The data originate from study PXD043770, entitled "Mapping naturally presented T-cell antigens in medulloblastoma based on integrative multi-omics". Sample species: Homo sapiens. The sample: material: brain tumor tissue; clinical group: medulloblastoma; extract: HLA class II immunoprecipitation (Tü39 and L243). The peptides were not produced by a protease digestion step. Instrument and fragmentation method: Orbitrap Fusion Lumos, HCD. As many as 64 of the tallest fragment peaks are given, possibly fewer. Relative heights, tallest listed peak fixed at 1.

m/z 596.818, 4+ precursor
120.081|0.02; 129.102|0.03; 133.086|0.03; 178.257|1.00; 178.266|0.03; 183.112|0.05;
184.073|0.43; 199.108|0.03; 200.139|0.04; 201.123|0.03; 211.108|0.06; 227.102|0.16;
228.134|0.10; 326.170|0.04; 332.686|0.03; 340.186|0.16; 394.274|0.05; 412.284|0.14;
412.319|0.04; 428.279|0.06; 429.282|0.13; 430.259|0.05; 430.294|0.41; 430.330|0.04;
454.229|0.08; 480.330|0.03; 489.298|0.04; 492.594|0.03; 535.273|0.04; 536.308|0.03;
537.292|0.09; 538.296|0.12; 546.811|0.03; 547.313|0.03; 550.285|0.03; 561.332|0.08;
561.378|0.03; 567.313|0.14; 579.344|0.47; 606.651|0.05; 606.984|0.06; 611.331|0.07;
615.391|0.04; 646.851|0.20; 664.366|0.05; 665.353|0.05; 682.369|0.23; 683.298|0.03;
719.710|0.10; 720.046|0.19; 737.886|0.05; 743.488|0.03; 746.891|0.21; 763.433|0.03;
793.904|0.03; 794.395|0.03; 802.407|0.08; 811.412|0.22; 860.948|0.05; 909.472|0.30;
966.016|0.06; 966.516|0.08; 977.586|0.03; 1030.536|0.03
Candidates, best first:
- INPELPVEEAAEDYAKKLRQA, very high
Modifications: none; Molecular formula: C105H170N28O35; Calculated monoisotopic mass: 2383.2383 Da; Intensity explained: 46%; From protein: 6-phosphogluconolactonase (PGLS, O95336); Precursor neutral mass: 2383.243 Da; Order not fixed by the main ion series: I1-N2, Y14-A15, K17-A21
Matched peaks: y16^2+ at 909.472, y12^2+ at 682.369, y14^2+ at 811.412, y13^2+ at 746.891, y11^2+ at 646.851, y19^3+ 13C at 720.046, int PEL at 340.186, b5 at 567.313, y9-NH3^2+ at 538.296, b2 at 228.134, y19^3+ at 719.710, y17^2+ 13C at 966.516, y14-H2O^2+ at 802.407, b4 at 454.229, y10^2+ at 611.331, y17^2+ at 966.016, b2-NH3 at 211.108, y16^3+ 13C at 606.984, y15^2+ at 860.948, y13-H2O^2+ at 737.886, b6 at 664.366, y16^3+ at 606.651, int PELPVE at 665.353, y5 at 615.391, a2 at 200.139, int PVE at 326.170, y8^2+ at 489.298, b5-NH3 at 550.285, b7 at 763.433, y9^2+ 13C at 547.313, y9^2+ at 546.811, y6 at 743.488, int PELPV at 536.308, y18^2+ at 1030.536, y8 at 977.586